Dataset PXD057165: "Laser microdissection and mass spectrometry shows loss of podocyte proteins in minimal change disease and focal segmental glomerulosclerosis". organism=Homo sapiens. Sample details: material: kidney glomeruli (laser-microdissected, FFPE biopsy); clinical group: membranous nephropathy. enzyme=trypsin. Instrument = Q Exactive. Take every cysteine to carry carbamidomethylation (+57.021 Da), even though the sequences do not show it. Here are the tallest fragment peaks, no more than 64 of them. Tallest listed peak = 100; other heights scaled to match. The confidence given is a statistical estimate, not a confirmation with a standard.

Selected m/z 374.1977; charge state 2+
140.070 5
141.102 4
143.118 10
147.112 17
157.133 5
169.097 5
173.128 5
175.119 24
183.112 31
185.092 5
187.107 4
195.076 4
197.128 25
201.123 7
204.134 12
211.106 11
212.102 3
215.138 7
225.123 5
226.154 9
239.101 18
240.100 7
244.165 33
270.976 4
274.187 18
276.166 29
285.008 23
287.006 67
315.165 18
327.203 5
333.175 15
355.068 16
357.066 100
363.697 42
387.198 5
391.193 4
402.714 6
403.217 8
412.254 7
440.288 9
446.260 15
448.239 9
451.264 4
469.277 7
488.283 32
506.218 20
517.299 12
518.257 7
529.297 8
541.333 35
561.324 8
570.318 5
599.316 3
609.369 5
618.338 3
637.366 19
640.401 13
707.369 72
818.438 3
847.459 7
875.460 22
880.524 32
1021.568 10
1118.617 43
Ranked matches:
* ETAIEGK, 0.90
Calculated mass: 746.3810 Da; Precursor error: -0.2 ppm; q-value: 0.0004; Organism: Homo sapiens; Order taken from the database: none
Identified fragments: y1 = 147.112 | y2-NH3 = 187.107 | y2 = 204.134 | y3-H2O = 315.165 | y3 = 333.175 | y4 = 446.260 | y5 = 517.299 | y6 = 618.338